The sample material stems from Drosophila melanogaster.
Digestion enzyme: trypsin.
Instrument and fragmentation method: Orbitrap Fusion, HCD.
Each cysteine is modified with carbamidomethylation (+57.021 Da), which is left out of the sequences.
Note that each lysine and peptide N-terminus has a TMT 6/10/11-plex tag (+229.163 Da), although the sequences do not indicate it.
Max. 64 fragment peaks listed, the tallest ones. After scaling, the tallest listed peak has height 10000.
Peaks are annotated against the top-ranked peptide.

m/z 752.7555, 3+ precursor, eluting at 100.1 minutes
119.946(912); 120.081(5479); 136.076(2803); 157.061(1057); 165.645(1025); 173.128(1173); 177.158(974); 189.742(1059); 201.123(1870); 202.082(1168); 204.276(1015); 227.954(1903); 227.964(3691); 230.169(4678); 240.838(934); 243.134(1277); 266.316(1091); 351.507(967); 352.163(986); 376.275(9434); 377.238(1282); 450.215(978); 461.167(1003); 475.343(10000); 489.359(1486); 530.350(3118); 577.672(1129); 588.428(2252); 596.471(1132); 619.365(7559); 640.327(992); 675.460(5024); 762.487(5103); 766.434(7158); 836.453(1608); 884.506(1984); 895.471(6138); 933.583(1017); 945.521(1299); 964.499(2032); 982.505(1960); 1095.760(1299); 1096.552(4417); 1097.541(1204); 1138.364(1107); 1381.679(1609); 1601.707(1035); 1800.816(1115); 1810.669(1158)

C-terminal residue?
That is lysine (K).

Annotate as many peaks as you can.
120.081: imm. F, 173.128: internal LS-CO, 201.123: internal LS, 202.082: internal SN, 230.169: tag ion, 243.134: internal LE, 376.275: y1, 377.238: b1, 475.343: y2, 588.428: y3, 619.365: b3, 675.460: y4, 762.487: y5, 766.434: b4, 895.471: b5, 964.499: b6-H2O, 982.505: b6, 1096.552: b7, 1381.679: b10

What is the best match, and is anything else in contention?
FLEFESNIGDLSSIVK (confidence 99%)

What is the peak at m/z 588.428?
At m/z 588.428 the ion is y3, which denotes the last 3 residues (IVK), charge 1+.

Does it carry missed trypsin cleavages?
None present.

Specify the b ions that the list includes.
b1, b3, b4, b5, b6, b7 and b10.

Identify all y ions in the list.
y1, y2, y3, y4 and y5.